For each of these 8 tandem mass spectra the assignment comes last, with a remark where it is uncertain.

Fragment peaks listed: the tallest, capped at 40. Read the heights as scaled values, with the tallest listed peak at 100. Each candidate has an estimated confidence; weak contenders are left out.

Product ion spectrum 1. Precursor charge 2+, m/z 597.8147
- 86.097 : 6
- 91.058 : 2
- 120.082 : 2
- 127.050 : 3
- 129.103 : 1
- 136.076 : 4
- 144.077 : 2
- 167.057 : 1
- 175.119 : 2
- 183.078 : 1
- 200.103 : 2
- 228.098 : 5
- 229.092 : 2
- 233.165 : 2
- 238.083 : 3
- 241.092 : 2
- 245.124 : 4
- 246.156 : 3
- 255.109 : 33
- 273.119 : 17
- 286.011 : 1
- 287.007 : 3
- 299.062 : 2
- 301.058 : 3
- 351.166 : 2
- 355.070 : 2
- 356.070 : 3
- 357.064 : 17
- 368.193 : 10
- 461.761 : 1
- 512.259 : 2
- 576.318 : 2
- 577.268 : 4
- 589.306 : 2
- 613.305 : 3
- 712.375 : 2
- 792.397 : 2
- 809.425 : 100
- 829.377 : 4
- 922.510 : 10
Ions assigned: {"175.119": "y1", "246.156": "y2", "512.259": "y4", "613.305": "y5", "712.375": "y6", "809.425": "y7", "922.510": "y8", "461.761": "y8^2", "273.119": "b2", "792.397": "y7-NH3", "255.109": "b2-H2O", "368.193": "b3-H2O", "144.077": "a1", "245.124": "a2", "589.306": "prec-NH3^2", "86.097": "immonium L/I"}
Candidates, best first:
1) [+57.0215]-NTIPVTHEAR (moderate, 65%)
2) none of these (very low, 35%)

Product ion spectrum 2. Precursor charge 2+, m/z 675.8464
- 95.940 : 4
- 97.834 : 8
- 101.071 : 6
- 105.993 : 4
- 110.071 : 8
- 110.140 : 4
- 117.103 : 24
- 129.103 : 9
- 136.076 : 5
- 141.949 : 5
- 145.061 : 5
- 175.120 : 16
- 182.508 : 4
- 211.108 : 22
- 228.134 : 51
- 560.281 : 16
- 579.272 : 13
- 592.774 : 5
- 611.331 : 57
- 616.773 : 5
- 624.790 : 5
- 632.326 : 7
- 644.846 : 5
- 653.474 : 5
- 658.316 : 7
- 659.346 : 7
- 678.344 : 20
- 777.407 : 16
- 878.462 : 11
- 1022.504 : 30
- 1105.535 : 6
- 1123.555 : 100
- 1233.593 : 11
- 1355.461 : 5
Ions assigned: {"175.120": "y1", "579.272": "y5", "678.344": "y6", "777.407": "y7", "878.462": "y8", "1022.504": "y10", "1123.555": "y11", "228.134": "b2", "1105.535": "y11-H2O", "1233.593": "y12-H2O", "211.108": "b2-NH3", "145.061": "int(GS)", "101.071": "immonium Q"}
Candidates, best first:
1) VQTGSTVVS[+27.9949]TSTR (very low, 30%)
2) VQTGSTVVSTS[+27.9949]TR (very low, 25%)
3) VQTGSTVVSTST[+27.9949]R (very low, 15%)
4) VQTGSTVVST[+27.9949]STR (very low, 15%)
The fragments leave the site open.

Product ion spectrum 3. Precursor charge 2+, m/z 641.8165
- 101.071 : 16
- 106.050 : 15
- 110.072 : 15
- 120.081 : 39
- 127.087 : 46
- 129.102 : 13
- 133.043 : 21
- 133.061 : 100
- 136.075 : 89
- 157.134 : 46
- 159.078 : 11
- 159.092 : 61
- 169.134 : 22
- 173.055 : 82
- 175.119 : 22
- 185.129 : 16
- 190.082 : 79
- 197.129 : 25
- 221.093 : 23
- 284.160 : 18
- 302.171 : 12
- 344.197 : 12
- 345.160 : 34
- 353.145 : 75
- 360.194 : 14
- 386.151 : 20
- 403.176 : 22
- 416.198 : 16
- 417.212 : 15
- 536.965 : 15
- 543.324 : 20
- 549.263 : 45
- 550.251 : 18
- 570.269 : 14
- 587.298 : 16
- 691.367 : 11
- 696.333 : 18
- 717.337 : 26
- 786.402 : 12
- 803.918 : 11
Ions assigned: nothing assigned
Candidates, best first: not identified

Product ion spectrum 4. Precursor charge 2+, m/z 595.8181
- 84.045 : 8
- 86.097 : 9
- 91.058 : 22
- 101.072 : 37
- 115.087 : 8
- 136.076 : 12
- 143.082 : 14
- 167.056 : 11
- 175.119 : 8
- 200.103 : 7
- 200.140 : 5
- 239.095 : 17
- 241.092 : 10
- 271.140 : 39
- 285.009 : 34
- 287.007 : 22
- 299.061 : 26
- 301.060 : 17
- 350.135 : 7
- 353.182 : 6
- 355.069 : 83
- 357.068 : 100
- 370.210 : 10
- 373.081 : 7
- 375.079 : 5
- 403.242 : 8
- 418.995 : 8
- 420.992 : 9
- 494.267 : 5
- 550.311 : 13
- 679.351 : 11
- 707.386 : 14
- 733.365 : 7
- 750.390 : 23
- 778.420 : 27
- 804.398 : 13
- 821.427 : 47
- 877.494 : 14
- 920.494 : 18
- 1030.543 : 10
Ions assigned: {"175.119": "y1", "403.242": "y3", "550.311": "y4", "679.351": "y5", "750.390": "y6", "821.427": "y7", "920.494": "y8", "143.082": "b2", "271.140": "b3", "370.210": "b4", "733.365": "y6-NH3", "804.398": "y7-NH3", "1030.543": "y9-H2O", "353.182": "b4-NH3", "494.267": "b6-H2O", "115.087": "a2", "84.045": "immonium E-H2O", "101.072": "immonium Q"}
Candidates, best first:
1) AAQVAAEFGK[+43.0058]R (high, 90%)
Mods: carbamylation on K10; Calculated mass: 1189.6204 Da; Matched intensity: 38%

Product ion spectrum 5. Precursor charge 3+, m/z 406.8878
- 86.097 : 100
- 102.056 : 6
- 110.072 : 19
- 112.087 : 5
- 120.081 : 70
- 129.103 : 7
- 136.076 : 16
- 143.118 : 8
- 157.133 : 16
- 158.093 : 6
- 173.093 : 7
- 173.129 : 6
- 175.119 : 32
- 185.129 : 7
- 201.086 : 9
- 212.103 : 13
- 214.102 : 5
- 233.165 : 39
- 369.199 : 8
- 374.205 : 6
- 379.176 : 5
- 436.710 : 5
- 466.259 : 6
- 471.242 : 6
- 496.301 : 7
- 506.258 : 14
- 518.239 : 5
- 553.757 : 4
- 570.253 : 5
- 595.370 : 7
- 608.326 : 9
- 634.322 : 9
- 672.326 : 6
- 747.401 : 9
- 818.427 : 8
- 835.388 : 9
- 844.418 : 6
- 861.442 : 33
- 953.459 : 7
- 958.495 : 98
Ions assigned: {"175.119": "y1", "369.199": "y2", "506.258": "y3", "634.322": "y4", "747.401": "y5", "374.205": "y5^2", "861.442": "y6", "958.495": "y7", "158.093": "y1-NH3", "844.418": "y6-NH3", "471.242": "y7-NH3^2", "233.165": "a2", "212.103": "int(PN)", "86.097": "immonium L/I", "110.072": "immonium H", "112.087": "immonium R-NH3", "120.081": "immonium F"}
Candidates, best first:
1) FLPNLQHH[+57.0215]R (moderate, 70%)
2) none of these (very low, 30%)

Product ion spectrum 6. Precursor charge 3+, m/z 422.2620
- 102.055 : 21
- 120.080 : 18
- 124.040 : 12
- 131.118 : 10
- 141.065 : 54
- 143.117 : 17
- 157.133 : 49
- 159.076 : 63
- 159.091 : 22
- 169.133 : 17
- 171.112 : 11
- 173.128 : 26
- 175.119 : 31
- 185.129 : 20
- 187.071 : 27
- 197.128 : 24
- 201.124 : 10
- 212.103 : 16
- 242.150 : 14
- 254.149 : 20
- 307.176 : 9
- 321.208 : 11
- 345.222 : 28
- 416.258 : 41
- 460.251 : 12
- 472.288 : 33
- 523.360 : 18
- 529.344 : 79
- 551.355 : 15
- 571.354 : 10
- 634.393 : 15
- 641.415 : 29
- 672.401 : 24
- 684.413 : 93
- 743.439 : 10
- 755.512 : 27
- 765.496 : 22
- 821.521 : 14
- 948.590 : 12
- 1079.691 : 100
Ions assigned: {"175.119": "y1", "684.413": "y5", "185.129": "b2", "254.149": "b3-H2O", "157.133": "a2", "416.258": "prec-H2O^3"}
Candidates, best first:
1) ALSIPVPQIK[+43.0058]R (very low, 35%)
2) none of these (moderate, 65%)

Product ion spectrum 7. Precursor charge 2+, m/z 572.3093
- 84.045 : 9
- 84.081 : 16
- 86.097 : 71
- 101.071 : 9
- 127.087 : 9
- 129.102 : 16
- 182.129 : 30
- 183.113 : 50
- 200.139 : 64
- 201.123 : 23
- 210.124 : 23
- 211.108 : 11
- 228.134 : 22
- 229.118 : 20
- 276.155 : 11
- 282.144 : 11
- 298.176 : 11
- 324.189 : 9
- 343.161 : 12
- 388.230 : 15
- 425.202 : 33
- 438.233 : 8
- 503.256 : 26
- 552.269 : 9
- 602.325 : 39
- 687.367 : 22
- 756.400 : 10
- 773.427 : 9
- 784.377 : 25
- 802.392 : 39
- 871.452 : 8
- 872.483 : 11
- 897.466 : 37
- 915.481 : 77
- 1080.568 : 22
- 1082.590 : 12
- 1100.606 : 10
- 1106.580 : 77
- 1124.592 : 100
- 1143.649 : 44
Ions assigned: {"388.230": "y4", "503.256": "y5", "602.325": "y6", "773.427": "y7", "229.118": "b2", "211.108": "b2-H2O", "282.144": "b3-H2O", "201.123": "a2", "84.045": "immonium E-H2O"}
Candidates, best first:
1) EVAAK[+43.0058]VDAAAR (low, 40%)
2) none of these (low, 60%)

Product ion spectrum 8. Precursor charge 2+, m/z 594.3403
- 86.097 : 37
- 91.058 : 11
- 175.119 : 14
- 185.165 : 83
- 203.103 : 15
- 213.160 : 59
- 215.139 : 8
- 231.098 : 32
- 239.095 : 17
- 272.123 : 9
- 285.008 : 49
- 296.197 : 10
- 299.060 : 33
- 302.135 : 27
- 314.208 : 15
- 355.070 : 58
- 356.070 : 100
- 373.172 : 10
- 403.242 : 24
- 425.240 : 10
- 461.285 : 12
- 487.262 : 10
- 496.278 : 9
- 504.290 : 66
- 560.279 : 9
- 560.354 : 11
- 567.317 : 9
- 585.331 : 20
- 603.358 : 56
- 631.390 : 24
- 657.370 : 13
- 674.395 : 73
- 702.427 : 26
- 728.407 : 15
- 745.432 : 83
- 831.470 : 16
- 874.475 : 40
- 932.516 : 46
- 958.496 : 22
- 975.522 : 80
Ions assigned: {"175.119": "y1", "403.242": "y3", "504.290": "y4", "603.358": "y5", "674.395": "y6", "745.432": "y7", "874.475": "y8", "975.522": "y9", "213.160": "b2", "314.208": "b3", "585.331": "b6", "487.262": "y4-NH3", "657.370": "y6-NH3", "728.407": "y7-NH3", "958.496": "y9-NH3", "296.197": "b3-H2O", "425.240": "b4-H2O", "496.278": "b5-H2O", "567.317": "b6-H2O", "185.165": "a2", "203.103": "int(TE-CO)", "215.139": "int(LT)", "231.098": "int(TE)", "272.123": "int(EAA)", "302.135": "int(TEA)", "373.172": "int(TEAA)", "86.097": "immonium L/I"}
Candidates, best first:
1) VLTEAAVTGK[+43.0058]R (high, 90%)
Mods: carbamylation on K10; Calculated mass: 1186.6670 Da; Matched intensity: 67%

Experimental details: Sample source (organism): Pseudomonas aeruginosa BWHPSA046. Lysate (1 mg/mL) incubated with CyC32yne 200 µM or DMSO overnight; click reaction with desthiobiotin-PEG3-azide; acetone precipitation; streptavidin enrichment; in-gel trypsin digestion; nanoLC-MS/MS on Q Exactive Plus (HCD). The digestion used trypsin. Acquisition was done on Q Exactive Plus. The software merged each recognised isotope cluster into one peak at charge 1.